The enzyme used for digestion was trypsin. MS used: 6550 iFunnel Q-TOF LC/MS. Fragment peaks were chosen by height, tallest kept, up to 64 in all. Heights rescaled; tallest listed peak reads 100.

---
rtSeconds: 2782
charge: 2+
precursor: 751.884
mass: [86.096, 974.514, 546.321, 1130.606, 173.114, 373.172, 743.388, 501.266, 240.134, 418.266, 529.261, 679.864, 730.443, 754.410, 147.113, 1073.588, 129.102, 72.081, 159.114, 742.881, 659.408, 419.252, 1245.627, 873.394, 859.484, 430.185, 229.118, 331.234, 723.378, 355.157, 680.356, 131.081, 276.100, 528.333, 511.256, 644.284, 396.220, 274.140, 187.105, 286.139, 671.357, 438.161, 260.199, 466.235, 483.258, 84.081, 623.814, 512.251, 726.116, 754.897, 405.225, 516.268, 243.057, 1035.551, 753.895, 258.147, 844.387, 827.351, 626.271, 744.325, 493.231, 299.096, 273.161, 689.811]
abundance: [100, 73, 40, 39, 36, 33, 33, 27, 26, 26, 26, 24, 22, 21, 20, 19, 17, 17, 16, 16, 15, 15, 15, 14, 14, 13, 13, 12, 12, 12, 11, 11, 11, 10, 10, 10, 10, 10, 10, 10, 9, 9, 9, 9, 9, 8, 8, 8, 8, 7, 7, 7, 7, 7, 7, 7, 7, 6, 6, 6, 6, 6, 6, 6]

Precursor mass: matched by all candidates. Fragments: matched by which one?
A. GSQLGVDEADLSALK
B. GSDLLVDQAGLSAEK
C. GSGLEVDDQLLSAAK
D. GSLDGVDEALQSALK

GSLDGVDEALQSALK, candidate D. b and y ions with a match: 6 for A, 5 for B, 4 for C and 19 for D.

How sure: 0.99
Fragment annotation:
m/z 72.08: imm V
m/z 84.08: imm K-17
m/z 86.10: imm L/I
m/z 129.10: y1-18
m/z 147.11: y1
m/z 229.12: int LD
m/z 240.13: b3-18
m/z 258.15: b3
m/z 260.20: y2
m/z 286.14: int LDG
m/z 331.23: y3
m/z 355.16: b4-18
m/z 373.17: b4
m/z 418.27: y4
m/z 430.19: b5
m/z 501.27: a6
m/z 511.26: b6-18
m/z 529.26: b6
m/z 546.32: y5
m/z 626.27: b7-18
m/z 644.28: b7
m/z 659.41: y6
m/z 671.36: y13-17^2+
m/z 679.86: y13^2+
m/z 723.38: y14^2+
m/z 730.44: y7
m/z 742.88: precursor-18^2+
m/z 859.48: y8
m/z 974.51: y9
m/z 1073.59: y10
m/z 1130.61: y11
m/z 1245.63: y12